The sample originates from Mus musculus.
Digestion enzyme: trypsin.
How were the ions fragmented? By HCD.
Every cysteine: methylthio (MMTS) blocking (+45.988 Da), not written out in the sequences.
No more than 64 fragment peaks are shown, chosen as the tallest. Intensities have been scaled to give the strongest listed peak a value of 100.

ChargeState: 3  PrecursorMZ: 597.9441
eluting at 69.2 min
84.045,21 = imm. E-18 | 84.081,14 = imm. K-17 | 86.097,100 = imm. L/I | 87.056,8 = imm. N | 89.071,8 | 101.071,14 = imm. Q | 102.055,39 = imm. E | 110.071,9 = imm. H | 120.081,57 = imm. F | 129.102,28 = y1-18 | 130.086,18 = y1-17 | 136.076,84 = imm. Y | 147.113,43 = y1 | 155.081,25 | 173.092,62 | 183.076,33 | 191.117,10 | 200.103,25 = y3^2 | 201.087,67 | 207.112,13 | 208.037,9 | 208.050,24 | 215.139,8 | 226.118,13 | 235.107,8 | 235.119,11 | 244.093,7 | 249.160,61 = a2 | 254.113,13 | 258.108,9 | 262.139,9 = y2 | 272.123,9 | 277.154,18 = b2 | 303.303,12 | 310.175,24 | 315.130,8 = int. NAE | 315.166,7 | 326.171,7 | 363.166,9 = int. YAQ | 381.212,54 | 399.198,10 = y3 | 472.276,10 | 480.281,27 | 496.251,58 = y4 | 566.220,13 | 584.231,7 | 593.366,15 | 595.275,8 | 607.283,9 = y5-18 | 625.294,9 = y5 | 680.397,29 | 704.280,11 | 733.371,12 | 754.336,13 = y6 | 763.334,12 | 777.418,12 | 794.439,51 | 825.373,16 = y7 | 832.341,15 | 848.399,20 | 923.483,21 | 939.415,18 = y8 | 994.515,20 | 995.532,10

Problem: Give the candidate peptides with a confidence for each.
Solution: IYAQETFNAEEPHDK
Confidence in the match: firm, 99%
Next best: none found
Probably co-isolated: EAAENSLVAYK/2 at m/z 597.80, with 201.087 (b2), 272.123 (b3), 310.175 (y2), 381.212 (y3), 480.281 (y4), 593.366 (y5), 680.397 (y6), 794.439 (y7), 923.483 (y8), 994.515 (y9)